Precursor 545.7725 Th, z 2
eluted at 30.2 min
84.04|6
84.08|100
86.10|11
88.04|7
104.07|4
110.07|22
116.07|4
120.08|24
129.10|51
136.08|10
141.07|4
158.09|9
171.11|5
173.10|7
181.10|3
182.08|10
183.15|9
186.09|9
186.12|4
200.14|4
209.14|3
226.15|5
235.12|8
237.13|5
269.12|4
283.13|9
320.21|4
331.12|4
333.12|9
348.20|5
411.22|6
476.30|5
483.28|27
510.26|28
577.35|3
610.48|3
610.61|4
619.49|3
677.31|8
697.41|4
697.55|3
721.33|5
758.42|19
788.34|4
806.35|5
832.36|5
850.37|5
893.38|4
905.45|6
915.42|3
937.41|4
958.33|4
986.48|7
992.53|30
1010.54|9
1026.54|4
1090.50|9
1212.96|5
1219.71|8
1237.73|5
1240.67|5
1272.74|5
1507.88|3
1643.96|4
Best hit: NAM[+15.9949]PHIKTY
Probability correct: 0.99
Close rivals: -
Mods: oxidation on M3 | Calculated mass: 1089.5277 Da | Precursor error: +2.5 ppm | Cleavages seen: 5 of 8 | Source protein: Tyrosyl-DNA phosphodiesterase 1 (TDP1, Q9NUW8) | Taxon: Homo sapiens
Identified fragments: [(84.08, "Imm-K-NH3"), (86.10, "Imm-L/I"), (110.07, "Imm-H"), (136.08, "Imm-Y"), (158.09, "a2"), (182.08, "y1"), (186.09, "b2"), (269.12, "b3-CH4SO"), (283.13, "y2"), (333.12, "b3"), (411.22, "y3"), (758.42, "y6"), (905.45, "y7")]

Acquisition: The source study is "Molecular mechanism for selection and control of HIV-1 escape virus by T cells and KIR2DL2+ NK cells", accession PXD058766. The study's record names Homo sapiens and Human immunodeficiency virus 1. Sample details: strain: CD4.221-C*12:02; material: B lymphoblastoid cells; treatment: HIV-1 NL4-3 PolV472A infection; genotype: virus Pol V472A mutant; time: 3 days post infection; extract: HLA class I peptides (W6/32 immunoprecipitation); fraction: odd fraction pool. Note that the peptides were measured with no protease digestion. The peptides were measured on Q Exactive HF.